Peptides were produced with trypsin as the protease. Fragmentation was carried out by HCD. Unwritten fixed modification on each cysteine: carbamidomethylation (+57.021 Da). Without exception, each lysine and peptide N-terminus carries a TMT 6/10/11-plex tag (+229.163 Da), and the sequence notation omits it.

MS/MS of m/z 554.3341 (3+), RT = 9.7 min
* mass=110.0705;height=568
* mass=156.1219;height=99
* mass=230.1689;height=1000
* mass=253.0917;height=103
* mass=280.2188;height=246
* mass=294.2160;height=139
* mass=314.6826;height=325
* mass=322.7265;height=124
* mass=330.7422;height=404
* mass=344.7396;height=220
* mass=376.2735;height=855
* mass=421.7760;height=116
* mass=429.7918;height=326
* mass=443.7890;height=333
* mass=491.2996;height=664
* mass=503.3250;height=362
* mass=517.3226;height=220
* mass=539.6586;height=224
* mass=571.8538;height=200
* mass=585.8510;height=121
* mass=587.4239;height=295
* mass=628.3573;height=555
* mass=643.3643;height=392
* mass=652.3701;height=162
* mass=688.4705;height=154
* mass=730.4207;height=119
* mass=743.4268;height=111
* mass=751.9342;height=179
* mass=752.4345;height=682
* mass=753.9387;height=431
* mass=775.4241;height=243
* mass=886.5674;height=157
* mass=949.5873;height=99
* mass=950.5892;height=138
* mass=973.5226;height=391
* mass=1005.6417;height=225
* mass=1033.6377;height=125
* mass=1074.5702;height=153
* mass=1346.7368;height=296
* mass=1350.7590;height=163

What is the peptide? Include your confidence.
KTPTFHDK
Reliability: 99%

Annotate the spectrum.
H immonium: 110.07
intact tag: 230.17
HD internal: 253.09
b1++: 294.22
y3++: 314.68
b2++: 344.74
y1: 376.27
b4++: 443.79
y2: 491.30
b5++: 517.32
b6++: 585.85
b1: 587.42
y3: 628.36
b7++: 643.36
b2: 688.47
y4: 775.42
b4: 886.57
y6: 973.52
a5: 1005.64
b5: 1033.64
y7: 1074.57

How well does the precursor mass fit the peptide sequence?
The computed m/z is 554.3378; the error is therefore -6.7 ppm.

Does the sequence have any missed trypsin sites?
No cut occurred after K1, so the count is 1.